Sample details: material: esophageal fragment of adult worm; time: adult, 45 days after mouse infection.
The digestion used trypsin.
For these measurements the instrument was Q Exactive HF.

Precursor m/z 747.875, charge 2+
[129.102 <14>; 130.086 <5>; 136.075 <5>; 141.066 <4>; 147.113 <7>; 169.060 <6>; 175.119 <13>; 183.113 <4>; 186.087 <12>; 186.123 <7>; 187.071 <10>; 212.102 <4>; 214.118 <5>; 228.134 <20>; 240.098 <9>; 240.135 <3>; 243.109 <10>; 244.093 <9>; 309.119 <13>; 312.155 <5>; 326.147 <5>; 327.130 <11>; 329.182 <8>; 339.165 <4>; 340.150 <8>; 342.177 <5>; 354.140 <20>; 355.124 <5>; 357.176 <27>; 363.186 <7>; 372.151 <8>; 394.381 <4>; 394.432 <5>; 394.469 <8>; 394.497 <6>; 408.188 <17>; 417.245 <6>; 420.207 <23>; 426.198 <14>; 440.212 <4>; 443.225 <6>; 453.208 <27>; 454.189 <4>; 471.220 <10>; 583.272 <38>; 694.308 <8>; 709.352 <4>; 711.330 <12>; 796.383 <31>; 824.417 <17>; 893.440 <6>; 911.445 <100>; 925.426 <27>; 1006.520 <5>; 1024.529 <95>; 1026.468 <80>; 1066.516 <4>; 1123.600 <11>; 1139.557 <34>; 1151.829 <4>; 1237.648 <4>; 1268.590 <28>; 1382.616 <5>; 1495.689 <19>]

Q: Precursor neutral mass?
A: 1493.735 Da; that is (m/z − 1.00728) times 2.

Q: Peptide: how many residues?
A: Residue count: 14.

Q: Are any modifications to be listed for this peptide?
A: Reportable modification: yes; deamidation on N13.

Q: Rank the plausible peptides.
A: EGANVISLQYGTN(deam)K (high, 98%)

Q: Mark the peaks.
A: 129.102 = y1-H2O, 130.086 = y1-NH3, 136.075 = imm Y, 147.113 = y1, 169.060 = b2-H2O, 186.087 = internal-AN, 186.123 = internal-NV-CO, 187.071 = b2, 214.118 = internal-NV, 240.098 = b3-H2O, 243.109 = internal-GAN, 329.182 = internal-SLQ, 342.177 = internal-GANV, 354.140 = b4-H2O, 355.124 = b4-NH3, 363.186 = y3, 372.151 = b4, 420.207 = y4, 443.225 = a5, 453.208 = b5-H2O, 454.189 = b5-NH3, 471.220 = b5, 583.272 = y5, 694.308 = y6-NH3, 711.330 = y6, 824.417 = y7, 893.440 = y8-H2O, 911.445 = y8, 1006.520 = y9-H2O, 1024.529 = y9, 1123.600 = y10, 1237.648 = y11